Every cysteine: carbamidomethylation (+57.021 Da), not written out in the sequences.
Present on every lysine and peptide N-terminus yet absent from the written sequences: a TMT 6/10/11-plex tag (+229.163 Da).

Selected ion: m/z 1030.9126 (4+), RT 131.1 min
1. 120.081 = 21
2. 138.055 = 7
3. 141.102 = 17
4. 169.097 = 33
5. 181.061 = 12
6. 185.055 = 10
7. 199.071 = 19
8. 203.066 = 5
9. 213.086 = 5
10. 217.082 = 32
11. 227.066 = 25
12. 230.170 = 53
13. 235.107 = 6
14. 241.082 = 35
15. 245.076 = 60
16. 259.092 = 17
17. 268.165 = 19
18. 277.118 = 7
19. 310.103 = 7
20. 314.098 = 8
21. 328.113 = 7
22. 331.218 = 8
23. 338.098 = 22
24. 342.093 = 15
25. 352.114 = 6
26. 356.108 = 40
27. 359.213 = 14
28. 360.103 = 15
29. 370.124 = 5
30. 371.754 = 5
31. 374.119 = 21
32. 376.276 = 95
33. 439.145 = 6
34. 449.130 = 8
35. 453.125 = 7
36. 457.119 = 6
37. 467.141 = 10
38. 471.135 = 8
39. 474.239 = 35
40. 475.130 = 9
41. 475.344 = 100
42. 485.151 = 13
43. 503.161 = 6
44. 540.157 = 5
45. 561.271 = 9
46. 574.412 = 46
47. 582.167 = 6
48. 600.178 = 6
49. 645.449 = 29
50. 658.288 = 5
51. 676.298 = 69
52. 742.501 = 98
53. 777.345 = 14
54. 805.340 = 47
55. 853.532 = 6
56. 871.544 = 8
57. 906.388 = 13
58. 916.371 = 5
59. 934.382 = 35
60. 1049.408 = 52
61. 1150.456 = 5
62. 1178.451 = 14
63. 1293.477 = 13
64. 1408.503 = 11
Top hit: EDSDEEDEDDSEEDEEDEEEDEDDFEPAVVK
Match probability: 0.99
Modified residues: only the fixed ones
Calculated mass: 4119.6137 Da
Precursor mass error: +1.8 ppm
Intensity explained: 88%
Backbone bonds with an ion: 16 of 30
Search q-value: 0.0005
Peak labels:
1. 120.081 = 21 immonium F
2. 138.055 = 7 unassigned
3. 141.102 = 17 int. PA-CO
4. 169.097 = 33 int. PA
5. 181.061 = 12 unassigned
6. 185.055 = 10 int. DS-H2O
7. 199.071 = 19 int. SE-H2O
8. 203.066 = 5 int. DS
9. 213.086 = 5 unassigned
10. 217.082 = 32 int. SE
11. 227.066 = 25 int. DE-H2O
12. 230.170 = 53 tag ion
13. 235.107 = 6 unassigned
14. 241.082 = 35 int. EE-H2O
15. 245.076 = 60 int. DE
16. 259.092 = 17 int. EE
17. 268.165 = 19 int. PAV
18. 277.118 = 7 int. FE
19. 310.103 = 7 unassigned
20. 314.098 = 8 unassigned
21. 328.113 = 7 unassigned
22. 331.218 = 8 a1
23. 338.098 = 22 unassigned
24. 342.093 = 15 int. DED-H2O
25. 352.114 = 6 unassigned
26. 356.108 = 40 int. DEE-H2O
27. 359.213 = 14 b1
28. 360.103 = 15 int. DED
29. 370.124 = 5 unassigned
30. 371.754 = 5 y5++
31. 374.119 = 21 int. DEE
32. 376.276 = 95 y1
33. 439.145 = 6 unassigned
34. 449.130 = 8 unassigned
35. 453.125 = 7 unassigned
36. 457.119 = 6 unassigned
37. 467.141 = 10 unassigned
38. 471.135 = 8 unassigned
39. 474.239 = 35 b2
40. 475.130 = 9 int. DEDD
41. 475.344 = 100 y2
42. 485.151 = 13 unassigned
43. 503.161 = 6 int. EEDE
44. 540.157 = 5 unassigned
45. 561.271 = 9 b3
46. 574.412 = 46 y3
47. 582.167 = 6 unassigned
48. 600.178 = 6 unassigned
49. 645.449 = 29 y4
50. 658.288 = 5 b4-H2O
51. 676.298 = 69 b4
52. 742.501 = 98 y5
53. 777.345 = 14 a5
54. 805.340 = 47 b5
55. 853.532 = 6 y6-H2O
56. 871.544 = 8 y6
57. 906.388 = 13 a6
58. 916.371 = 5 b6-H2O
59. 934.382 = 35 b6
60. 1049.408 = 52 b7
61. 1150.456 = 5 a8
62. 1178.451 = 14 b8
63. 1293.477 = 13 b9
64. 1408.503 = 11 b10

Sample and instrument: The sample was prepared from Sus scrofa domesticus. Recorded for this sample: material: lung tissue; tmt mix: control and hydrogen sulfide inhalation lung samples; fraction: fraction 4. Digestion of the proteins employed trypsin. Run on Orbitrap Fusion Lumos, fragmented with HCD.